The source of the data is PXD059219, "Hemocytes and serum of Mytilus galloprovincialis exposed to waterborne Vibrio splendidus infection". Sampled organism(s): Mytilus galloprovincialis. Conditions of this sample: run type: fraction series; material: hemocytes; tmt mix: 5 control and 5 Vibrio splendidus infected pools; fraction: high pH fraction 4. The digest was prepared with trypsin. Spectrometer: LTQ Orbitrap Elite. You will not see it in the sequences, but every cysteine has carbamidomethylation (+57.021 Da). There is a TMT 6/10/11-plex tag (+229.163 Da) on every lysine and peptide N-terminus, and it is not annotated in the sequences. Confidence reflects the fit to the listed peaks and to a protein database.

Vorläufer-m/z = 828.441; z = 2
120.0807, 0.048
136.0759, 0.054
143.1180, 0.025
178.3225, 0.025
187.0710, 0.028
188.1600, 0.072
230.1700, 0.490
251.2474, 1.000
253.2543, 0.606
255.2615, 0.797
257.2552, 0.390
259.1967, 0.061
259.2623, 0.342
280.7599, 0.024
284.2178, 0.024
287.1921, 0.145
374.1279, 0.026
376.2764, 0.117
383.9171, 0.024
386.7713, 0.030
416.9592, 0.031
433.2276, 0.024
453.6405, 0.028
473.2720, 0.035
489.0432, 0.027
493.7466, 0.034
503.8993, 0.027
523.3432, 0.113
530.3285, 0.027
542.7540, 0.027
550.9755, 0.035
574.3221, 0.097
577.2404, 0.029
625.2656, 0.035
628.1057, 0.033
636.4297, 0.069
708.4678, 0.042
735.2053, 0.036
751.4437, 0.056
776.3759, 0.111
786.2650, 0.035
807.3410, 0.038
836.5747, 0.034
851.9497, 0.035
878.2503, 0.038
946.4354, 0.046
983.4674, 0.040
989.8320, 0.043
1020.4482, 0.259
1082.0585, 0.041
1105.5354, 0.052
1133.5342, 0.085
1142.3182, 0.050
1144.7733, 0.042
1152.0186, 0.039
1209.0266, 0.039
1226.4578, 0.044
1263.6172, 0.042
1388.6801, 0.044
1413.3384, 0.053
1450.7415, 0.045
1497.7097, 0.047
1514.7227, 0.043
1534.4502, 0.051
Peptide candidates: {"GWTSDEDLFK": 0.99}
Modifications: only the fixed ones
Formula: C70[13C]8H116N14[15N]2O23
Matched intensity: 26%
Bond coverage: 7 of 9
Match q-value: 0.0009
Protein match: NAD(P)H oxidase (H2O2-forming) (MGAL_10B003361, A0A8B6EV54)
Residues: 271-280
Organism: Mytilus galloprovincialis
Measured neutral mass: 1654.867 Da
Order not shown by the fragments: S4-D5, E6-D7
Assigned peaks: 376.2764 (y1), 523.3432 (y2), 636.4297 (y3), 287.1921 (b1), 473.2720 (b2), 574.3221 (b3), 776.3759 (b5), 1020.4482 (b7), 1133.5342 (b8), 259.1967 (a1), 1105.5354 (a8), 120.0807 (immonium F), 230.1700 (cleaved tag)